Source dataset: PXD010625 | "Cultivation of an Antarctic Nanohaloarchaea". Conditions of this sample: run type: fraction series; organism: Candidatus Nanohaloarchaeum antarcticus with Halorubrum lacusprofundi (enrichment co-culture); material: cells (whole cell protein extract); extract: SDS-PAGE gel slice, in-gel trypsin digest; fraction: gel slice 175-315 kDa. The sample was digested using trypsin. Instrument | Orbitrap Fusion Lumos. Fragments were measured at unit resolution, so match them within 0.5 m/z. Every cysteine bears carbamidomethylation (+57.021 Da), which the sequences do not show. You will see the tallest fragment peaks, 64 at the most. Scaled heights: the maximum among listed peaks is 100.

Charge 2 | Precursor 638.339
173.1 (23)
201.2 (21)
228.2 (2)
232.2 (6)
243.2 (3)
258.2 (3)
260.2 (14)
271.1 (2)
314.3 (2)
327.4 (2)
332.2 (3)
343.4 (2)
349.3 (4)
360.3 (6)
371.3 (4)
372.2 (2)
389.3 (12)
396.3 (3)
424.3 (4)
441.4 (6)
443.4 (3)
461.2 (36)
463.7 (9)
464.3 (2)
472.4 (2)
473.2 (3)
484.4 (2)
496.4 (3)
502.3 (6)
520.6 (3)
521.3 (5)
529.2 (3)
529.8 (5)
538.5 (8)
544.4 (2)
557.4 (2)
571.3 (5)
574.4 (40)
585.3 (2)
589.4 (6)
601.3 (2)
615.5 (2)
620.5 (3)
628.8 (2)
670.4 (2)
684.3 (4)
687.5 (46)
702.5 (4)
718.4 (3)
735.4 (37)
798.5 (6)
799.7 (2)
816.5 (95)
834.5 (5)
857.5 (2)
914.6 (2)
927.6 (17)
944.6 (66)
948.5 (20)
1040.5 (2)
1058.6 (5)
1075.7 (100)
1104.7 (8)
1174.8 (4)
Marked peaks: 173.1 [a2+], 201.2 [b2+], 232.2 [y2+], 314.3 [b3-H2O+], 332.2 [b3+], 360.3 [y3+], 461.2 [y4+], 463.7 [y8-H2O++], 538.5 [y9++], 557.4 [y5-NH3+], 571.3 [b5-H2O+], 574.4 [y5+], 589.4 [b5+], 670.4 [y6-NH3+], 684.3 [b6-H2O+], 687.5 [y6+], 702.5 [b6+], 816.5 [y7+], 927.6 [y8-NH3+], 944.6 [y8+], 1058.6 [y9-NH3+], 1075.7 [y9+], 1174.8 [y10+]
Peptide call: TVMQELITQGR, 0.99
Formula: C53H94N16O18S | Monoisotopic mass: 1274.6653 Da | Explained intensity: 72% | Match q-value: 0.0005 | Precursor neutral mass: 1274.663 Da | Order not fixed by the main ion series: G10-R11